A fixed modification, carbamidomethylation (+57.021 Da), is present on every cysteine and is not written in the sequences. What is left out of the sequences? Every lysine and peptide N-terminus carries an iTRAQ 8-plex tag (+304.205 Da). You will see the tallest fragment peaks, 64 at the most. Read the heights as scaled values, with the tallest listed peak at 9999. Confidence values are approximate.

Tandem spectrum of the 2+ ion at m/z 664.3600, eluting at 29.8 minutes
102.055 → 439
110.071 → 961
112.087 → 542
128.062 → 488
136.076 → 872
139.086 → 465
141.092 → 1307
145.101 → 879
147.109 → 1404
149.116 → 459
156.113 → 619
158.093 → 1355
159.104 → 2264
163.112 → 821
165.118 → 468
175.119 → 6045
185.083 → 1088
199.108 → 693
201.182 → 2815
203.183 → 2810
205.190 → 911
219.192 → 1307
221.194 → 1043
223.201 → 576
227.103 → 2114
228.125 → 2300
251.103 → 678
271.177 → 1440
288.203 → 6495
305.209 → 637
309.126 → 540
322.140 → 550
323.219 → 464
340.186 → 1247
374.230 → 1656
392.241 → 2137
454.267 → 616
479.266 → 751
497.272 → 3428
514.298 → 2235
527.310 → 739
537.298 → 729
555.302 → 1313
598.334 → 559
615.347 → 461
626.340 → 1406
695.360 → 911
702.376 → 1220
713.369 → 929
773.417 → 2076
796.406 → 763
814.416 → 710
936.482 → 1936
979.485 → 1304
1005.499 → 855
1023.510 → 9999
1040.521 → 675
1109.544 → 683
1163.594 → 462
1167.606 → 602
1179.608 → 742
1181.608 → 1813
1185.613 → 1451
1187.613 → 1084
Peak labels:
Imm-E 102.055
Imm-R-NH3 112.087
Imm-Y 136.076
y1-NH3 158.093
y1 175.119
internal-TP 199.108
internal-PE 227.103
y2-NH3 271.177
y2 288.203
internal-YAS 322.140
internal-PEL 340.186
b1 392.241
y4-NH3 497.272
y4 514.298
a2 527.310
b2-H2O 537.298
b2 555.302
y5 615.347
b3 626.340
b4-H2O 695.360
y6 702.376
b4 713.369
y7 773.417
b5-H2O 796.406
b5 814.416
y8 936.482
b7 1040.521
ID: SYASTPELR
P(correct): 99%
Modified residues: only the fixed ones
Elemental formula: C51[13C]7H94N15[15N]O19
Theoretical neutral mass: 1326.7086 Da
Precursor error: -2.4 ppm
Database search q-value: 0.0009
Precursor neutral mass: 1326.705 Da
Residues whose order the peaks leave open: P6-E7

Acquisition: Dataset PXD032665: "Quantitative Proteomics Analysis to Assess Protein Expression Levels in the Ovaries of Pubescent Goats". The analysed material came from Capra hircus. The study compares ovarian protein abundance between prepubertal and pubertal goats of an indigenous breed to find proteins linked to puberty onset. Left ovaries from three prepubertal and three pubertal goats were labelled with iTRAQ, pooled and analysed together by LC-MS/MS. enzyme=trypsin. Mass spectrometer: Q Exactive HF.